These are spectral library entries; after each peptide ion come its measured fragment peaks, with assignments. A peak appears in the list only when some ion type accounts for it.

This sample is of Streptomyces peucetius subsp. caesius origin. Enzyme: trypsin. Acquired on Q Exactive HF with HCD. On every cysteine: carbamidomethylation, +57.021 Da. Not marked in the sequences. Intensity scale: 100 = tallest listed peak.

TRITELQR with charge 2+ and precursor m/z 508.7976
<peaks>
74.060/6 (a1)
84.045/6 (imm. E-H2O)
86.097/100 (imm. L/I)
101.071/8 (imm. Q)
102.055/5 (imm. E)
112.087/6 (imm. R-NH3)
158.092/7 (y1-NH3)
175.119/39 (y1)
241.130/17 (b2-NH3)
416.261/8 (y3)
458.270/5 (y7²⁺)
499.792/4 (precursor-H2O²⁺)
500.288/4 (precursor-NH3²⁺)
601.328/12 (b5)
646.351/8 (y5)
714.414/4 (b6)
759.439/15 (y6)
842.474/6 (b7)
</peaks>
Posterior probability: 99%

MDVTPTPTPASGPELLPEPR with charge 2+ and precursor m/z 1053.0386
<peaks>
169.097/11 (internal-PA)
171.113/24 (internal-TP-CO)
173.129/5 (internal-VT-CO)
175.119/14 (y1)
181.098/15 (internal-TP-H2O)
199.108/46 (internal-TP)
201.124/16 (internal-VT)
238.117/5 (internal-PAS-H2O)
247.075/50 (b2)
256.129/6 (internal-PAS)
270.147/6 (internal-TPA)
272.172/52 (y2)
298.140/11 (internal-DVT-H2O)
316.152/12 (internal-DVT)
318.150/5 (a3)
346.143/32 (b3)
397.209/12 (internal-TPTP)
429.182/17 (b4-H2O)
447.190/30 (b4)
498.268/62 (y4)
611.349/14 (y5)
631.841/47 (y12²⁺)
645.298/6 (b6)
730.888/18 (y14²⁺)
950.531/18 (y8)
1007.551/20 (y9)
1094.577/20 (y10)
1165.627/8 (y11)
1262.673/100 (y12)
1363.716/8 (y13)
1443.748/6 (y14-NH3)
1460.777/93 (y14)
1561.813/8 (y15)
1640.861/6 (y16-H2O)
1658.870/64 (y16)
</peaks>
Posterior probability: 99%